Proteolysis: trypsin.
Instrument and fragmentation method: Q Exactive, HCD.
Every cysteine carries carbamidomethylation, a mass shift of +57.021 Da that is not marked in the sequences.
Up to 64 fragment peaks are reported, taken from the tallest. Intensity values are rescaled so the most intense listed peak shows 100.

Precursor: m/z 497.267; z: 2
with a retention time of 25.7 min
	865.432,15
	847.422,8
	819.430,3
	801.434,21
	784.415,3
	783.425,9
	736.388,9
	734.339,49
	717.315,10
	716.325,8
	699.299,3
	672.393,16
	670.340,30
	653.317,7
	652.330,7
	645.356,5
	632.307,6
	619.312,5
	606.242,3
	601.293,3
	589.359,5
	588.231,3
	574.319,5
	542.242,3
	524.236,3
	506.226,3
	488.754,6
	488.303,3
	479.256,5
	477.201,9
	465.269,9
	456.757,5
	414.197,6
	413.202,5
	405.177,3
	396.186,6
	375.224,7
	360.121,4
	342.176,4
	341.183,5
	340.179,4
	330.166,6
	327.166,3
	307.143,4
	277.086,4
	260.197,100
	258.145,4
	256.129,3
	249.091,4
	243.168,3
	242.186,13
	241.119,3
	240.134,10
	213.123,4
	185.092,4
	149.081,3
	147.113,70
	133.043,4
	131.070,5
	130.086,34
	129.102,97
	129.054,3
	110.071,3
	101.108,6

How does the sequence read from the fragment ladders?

Precursor neutral mass is 992.519 Da (m/z 497.267, charge state 2+).

y-ion ladder, read starting at the C-terminus, from H2O plus a proton (19.018):
y1 147.113: +128.095 = K
y2 260.197: +113.084 = L/I
y3 375.224: +115.027 = D
y4 488.303: +113.079 = L/I
y5 589.359: +101.056 = T
y6 736.388: +147.029 = M(+15.99)
y7 865.432: +129.044 = E
Gap between the last y ion and the whole peptide (MH+): 128.09 = K

With a proton (1.007) as the starting point, the b ladder from the N-terminus reads:
b2 258.145: +257.138 = possibly E + K, or R + T (order not shown)
b3 405.177: +147.032 = M(+15.99)
b4 506.226: +101.049 = T
b5 619.312: +113.086 = L/I
b6 734.339: +115.027 = D
b7 847.422: +113.083 = L/I
Delta (MH+ - H2O - last b): 128.09 = K

KEM[Oxidation]TLDLK, calculated mass 992.521 Da, is the peptide that was matched. The steps do not tell L from I, so the letters chosen there are not shown by the ladders.

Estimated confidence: confident
Assignments: a1 = 101.108; y1-H2O = 129.102; y1-NH3 = 130.086; y1 = 147.113; b2-H2O = 240.134; b2-NH3 = 241.119; y2-H2O = 242.186; y2-NH3 = 243.168; int. M[Oxidation]T = 249.091; b2 = 258.145; y2 = 260.197; int. EM[Oxidation] = 277.086; int. TLD = 330.166; b3-CH4SO = 341.183; y3 = 375.224; b3 = 405.177; parent-CH4SO^2 = 465.269; int. M[Oxidation]TLD = 477.201; y4 = 488.303; parent-NH3^2 = 488.754; b4 = 506.226; y5 = 589.359; b5 = 619.312; b6-CH4SO = 670.340; y6-CH4SO = 672.393; b6-H2O = 716.325; b6-NH3 = 717.315; b6 = 734.339; y6 = 736.388; b7-CH4SO = 783.425; y7-CH4SO = 801.434; a7 = 819.430; b7 = 847.422; y7 = 865.432